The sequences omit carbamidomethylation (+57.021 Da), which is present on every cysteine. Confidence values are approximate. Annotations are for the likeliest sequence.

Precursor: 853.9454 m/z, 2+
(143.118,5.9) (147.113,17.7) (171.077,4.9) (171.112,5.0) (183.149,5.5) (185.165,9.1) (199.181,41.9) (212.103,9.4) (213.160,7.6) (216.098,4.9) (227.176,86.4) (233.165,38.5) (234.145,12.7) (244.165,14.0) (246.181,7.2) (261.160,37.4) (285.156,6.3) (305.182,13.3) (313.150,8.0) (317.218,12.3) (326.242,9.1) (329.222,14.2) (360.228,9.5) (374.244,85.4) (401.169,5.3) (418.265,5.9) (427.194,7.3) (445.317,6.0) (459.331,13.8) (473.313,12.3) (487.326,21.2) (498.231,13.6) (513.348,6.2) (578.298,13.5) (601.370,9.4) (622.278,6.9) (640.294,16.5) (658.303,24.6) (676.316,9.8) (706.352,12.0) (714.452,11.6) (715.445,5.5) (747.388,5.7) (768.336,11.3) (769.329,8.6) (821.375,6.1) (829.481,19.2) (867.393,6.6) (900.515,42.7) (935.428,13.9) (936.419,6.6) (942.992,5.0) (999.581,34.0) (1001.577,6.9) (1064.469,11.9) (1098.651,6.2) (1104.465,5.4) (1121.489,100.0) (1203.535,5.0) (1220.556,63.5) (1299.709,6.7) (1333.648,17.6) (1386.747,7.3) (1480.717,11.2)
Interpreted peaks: 147.113 y1 +K, 234.145 y2 +S, 305.182 y3 +A, 418.265 y4 +L, 578.298 y5 +C, 706.352 y6 +Q, 821.375 y7 +D, 935.428 y8 +N, 1064.469 y9 +E, 1121.489 y10 +G, 1220.556 y11 +V, 1333.648 y12 +I, 1480.717 y13 +F, 227.176 b2 +IL, 374.244 b3 +F, 487.326 b4 +I, 1104.465 y10-NH3, 1203.535 y11-NH3, 199.181 a2, 459.331 a4, 185.165 IV-CO internal, 213.160 IV internal, 233.165 LF-CO internal, 261.160 LF internal, 360.228 FIV internal, 473.313 LFIV internal
Suggested sequence: ILFIVGENDQCLASK (very strong)
Monoisotopic mass: 1705.8709 Da | Intensity explained: 63% | Bonds covered: 13 of 14 | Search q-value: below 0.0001 | Observed mass: 1705.876 Da

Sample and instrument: Organism(s): Rattus norvegicus. Digestion enzyme: trypsin. Fragment spectra were generated by HCD and measured on Q Exactive.